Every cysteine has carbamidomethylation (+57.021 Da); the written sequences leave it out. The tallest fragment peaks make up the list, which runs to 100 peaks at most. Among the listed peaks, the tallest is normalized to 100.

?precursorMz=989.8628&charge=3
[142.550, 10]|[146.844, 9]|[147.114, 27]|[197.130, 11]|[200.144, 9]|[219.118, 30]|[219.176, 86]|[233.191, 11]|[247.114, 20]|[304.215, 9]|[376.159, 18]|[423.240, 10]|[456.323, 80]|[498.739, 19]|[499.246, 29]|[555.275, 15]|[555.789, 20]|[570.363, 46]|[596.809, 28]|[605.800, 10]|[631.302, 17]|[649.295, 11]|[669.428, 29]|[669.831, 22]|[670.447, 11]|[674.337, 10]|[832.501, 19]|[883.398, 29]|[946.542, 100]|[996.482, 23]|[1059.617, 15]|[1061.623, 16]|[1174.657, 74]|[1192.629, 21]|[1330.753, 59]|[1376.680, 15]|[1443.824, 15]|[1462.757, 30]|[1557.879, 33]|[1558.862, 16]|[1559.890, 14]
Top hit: M[+15.9949]VETTAYALLTSLNLK[+27.9949]DINYVNPVIK
Confidence: 0.90
Chemical formula: C134H219N31O42S
Calculated mass: 2966.5675 Da
Precursor mass error: -0.3 ppm
Share of listed intensity explained: 59%
Protein: Complement C5 (C5, P01031)
Location: 1247-1272
Neutral mass: 2966.567 Da
Stretches of unproven order: M1-V2, T4-A6, Y7-A8, L10-L13, P23-I25
Marked peaks:
147.114  y1
197.130  PV internal
219.118  a2
247.114  b2
376.159  b3
456.323  y4
570.363  y5
649.295  b6
669.428  y6
832.501  y7
883.398  b8
946.542  y8
996.482  b9
1059.617  y9
1174.657  y10
1330.753  y11
1443.824  y12
1557.879  y13

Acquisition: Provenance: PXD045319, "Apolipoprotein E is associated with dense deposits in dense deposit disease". The sample under study is from Homo sapiens. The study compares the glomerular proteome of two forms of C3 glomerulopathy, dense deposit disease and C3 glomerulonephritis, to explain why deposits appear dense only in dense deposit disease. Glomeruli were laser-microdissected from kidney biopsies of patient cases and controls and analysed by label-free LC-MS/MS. Conditions of this sample: material: laser-microdissected glomeruli (FFPE kidney biopsy); clinical group: dense deposit disease. Proteins were cut into peptides with trypsin.